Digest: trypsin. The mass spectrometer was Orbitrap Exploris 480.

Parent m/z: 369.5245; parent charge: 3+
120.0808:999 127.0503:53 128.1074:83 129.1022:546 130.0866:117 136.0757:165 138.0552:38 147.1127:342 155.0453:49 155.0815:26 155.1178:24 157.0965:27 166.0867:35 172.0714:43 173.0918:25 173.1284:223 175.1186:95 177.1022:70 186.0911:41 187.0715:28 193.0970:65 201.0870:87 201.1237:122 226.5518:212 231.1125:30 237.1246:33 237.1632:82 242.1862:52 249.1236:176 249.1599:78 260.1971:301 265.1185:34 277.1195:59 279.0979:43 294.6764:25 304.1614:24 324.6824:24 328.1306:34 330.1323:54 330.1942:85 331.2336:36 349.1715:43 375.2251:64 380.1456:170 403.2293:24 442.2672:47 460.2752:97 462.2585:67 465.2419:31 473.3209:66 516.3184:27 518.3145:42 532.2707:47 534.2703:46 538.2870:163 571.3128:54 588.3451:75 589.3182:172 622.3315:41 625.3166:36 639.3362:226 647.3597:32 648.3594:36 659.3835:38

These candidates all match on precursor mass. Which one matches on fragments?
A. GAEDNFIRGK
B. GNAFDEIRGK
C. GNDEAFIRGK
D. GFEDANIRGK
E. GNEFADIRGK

Choice E (GNEFADIRGK).

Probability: 98%
Fragment assignments: imm. F 120.0808, y1-H2O 129.1022, y1-NH3 130.0866, y1 147.1127, b2-NH3 155.0453, b2 172.0714, y4++ 237.1632, y5++ 294.6764, y6++ 330.1942, y4 473.3209, y5 588.3451, y6 659.3835